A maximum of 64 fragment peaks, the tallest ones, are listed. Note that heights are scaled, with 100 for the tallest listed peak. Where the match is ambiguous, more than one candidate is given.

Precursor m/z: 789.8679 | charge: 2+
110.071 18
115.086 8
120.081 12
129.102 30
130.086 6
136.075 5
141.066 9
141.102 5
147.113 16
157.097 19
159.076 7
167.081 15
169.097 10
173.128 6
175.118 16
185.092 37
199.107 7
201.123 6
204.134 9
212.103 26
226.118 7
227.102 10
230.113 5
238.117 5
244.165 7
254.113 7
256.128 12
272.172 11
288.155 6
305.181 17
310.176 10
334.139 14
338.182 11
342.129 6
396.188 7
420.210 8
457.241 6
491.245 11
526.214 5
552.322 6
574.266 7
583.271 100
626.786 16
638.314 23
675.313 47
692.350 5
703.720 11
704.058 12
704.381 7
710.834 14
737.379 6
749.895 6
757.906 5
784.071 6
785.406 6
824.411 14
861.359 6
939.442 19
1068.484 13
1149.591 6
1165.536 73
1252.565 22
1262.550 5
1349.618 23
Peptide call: ASAPSPEDSVFADTGK
Conf.: very high
Alternative assignments: -
Mods: none
Calculated mass: 1577.7209 Da
Matched intensity: 78%
Source protein: TBC1 domain family member 8 (TBC1D8, O95759)
Measured neutral mass: 1577.721 Da
Annotated peaks:
| m/z | ion |
|---|---|
| 147.113 | y1 |
| 204.134 | y2 |
| 305.181 | y3 |
| 420.210 | y4 |
| 491.245 | y5 |
| 638.314 | y6 |
| 737.379 | y7 |
| 824.411 | y8 |
| 939.442 | y9 |
| 1068.484 | y10 |
| 1165.536 | y11 |
| 583.271 | y11^2+ |
| 1252.565 | y12 |
| 626.786 | y12^2+ |
| 1349.618 | y13 |
| 675.313 | y13^2+ |
| 710.834 | y14^2+ |
| 159.076 | b2 |
| 230.113 | b3 |
| 129.102 | y1-H2O |
| 130.086 | y1-NH3 |
| 288.155 | y3-NH3 |
| 574.266 | y11-H2O^2+ |
| 141.066 | b2-H2O |
| 212.103 | b3-H2O |
| 396.188 | b5-H2O |
| 141.102 | internal AP-CO |
| 157.097 | internal PS-CO |
| 167.081 | internal PS-H2O |
| 169.097 | internal AP |
| 185.092 | internal PS |
| 199.107 | internal PE-CO |
| 227.102 | internal PE |
| 238.117 | internal SAP-H2O |
| 256.128 | internal SAP |
| 334.139 | internal FAD |
| 342.129 | internal PED |
| 526.214 | internal PSPED |
| 120.081 | immonium F |

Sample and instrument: Organisms in this study: Homo sapiens and Mus musculus. The peptides come from proteins digested with trypsin. Which instrument? Q Exactive.